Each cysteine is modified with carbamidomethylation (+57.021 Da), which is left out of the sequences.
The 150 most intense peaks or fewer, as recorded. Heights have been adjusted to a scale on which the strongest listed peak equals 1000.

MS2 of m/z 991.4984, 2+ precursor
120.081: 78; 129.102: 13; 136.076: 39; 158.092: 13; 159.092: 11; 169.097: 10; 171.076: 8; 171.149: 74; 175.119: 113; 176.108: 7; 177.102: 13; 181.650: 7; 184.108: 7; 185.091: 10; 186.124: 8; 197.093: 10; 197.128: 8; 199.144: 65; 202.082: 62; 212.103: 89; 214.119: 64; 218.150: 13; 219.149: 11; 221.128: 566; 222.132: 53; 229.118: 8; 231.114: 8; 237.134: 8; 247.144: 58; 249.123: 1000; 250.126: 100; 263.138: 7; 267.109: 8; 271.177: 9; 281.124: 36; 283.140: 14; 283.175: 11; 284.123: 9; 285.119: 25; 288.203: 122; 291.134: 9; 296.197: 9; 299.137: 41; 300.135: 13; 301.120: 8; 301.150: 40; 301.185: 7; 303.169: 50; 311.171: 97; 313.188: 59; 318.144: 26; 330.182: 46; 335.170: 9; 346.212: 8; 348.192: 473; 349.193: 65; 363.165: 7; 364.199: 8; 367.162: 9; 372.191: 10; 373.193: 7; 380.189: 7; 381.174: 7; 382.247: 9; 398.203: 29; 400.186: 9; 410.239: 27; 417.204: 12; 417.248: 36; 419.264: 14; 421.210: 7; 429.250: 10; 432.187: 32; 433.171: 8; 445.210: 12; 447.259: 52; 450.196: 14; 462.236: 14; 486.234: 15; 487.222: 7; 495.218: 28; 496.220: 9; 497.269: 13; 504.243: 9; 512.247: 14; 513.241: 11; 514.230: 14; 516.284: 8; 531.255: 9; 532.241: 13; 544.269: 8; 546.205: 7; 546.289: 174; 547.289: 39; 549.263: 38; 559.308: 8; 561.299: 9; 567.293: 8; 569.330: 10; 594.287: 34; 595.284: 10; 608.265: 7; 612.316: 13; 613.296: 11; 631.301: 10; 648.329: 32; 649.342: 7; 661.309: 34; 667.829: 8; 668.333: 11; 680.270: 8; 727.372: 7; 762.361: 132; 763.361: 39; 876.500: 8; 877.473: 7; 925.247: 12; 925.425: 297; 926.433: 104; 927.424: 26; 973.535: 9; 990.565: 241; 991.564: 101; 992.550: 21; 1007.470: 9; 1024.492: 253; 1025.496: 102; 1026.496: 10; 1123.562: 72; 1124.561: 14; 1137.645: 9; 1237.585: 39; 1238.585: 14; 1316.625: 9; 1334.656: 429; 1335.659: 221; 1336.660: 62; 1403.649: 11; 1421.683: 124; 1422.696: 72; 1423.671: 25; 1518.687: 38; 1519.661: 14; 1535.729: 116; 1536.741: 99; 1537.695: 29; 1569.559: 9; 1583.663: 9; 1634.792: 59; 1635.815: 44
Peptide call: TFVVNSPNVVYTDEEIR
Estimated confidence: 0.99
Modifications: none | Molecular formula: C88H136N22O30 | Calculated mass: 1980.9793 Da | Mass error: +1.5 ppm | Share of listed intensity explained: 82% | Bond coverage: 15 of 16 | Neutral mass: 1980.982 Da
Peak assignments:
175.119	y1
288.203	y2
417.248	y3
546.289	y4
661.309	y5
762.361	y6
925.425	y7
1024.492	y8
1123.562	y9
1237.585	y10
1334.656	y11
667.829	y11^2+
1421.683	y12
1535.729	y13
1634.792	y14
249.123	b2
348.192	b3
447.259	b4
561.299	b5
648.329	b6
158.092	y1-17
271.177	y2-17
1007.470	y8-17
504.243	y8-17^2+
1518.687	y13-17
231.114	b2-18
330.182	b3-18
429.250	b4-18
544.269	b5-17
631.301	b6-17
727.372	b7-18
221.128	a2
419.264	a4
171.149	VV-28 internal
184.108	PN-28 internal
185.091	SP internal
186.124	VN-28 internal
199.144	VV internal
202.082	NS internal
212.103	PN internal
214.119	VN internal
219.149	FV-28 internal
247.144	FV internal
263.138	VY internal
281.124	NSP-18 internal
283.140	VNS-18 internal
299.137	NSP internal
301.150	VNS internal
311.171	PNV internal
313.188	VVN internal
346.212	FVV internal
398.203	VNSP internal
410.239	PNVV internal
120.081	imm. F
136.076	imm. Y
222.132	a2 isotope
250.126	b2 isotope
349.193	b3 isotope
547.289	y4 isotope
668.333	y11^2+ isotope
763.361	y6 isotope
926.433	y7 isotope
1025.496	y8 isotope
1026.496	y8 2nd isotope
1124.561	y9 isotope
1238.585	y10 isotope
1335.659	y11 isotope
1336.660	y11 2nd isotope
1422.696	y12 isotope
1536.741	y13 isotope

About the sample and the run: The material is from Neurospora crassa. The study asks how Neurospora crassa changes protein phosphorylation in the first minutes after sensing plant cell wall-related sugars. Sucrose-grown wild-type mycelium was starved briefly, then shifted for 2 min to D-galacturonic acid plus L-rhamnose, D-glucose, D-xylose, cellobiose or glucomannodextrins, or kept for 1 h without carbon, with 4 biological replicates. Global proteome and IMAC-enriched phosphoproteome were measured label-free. Sample details: strain: FGSC 2489; genotype: wild type; medium: Vogel's salts, pre-grown on 2% sucrose; treatment: glucomannodextrins; dose: 2 mM; time: 2 minute. Proteins were cut into peptides with trypsin. Source instrument: Q Exactive.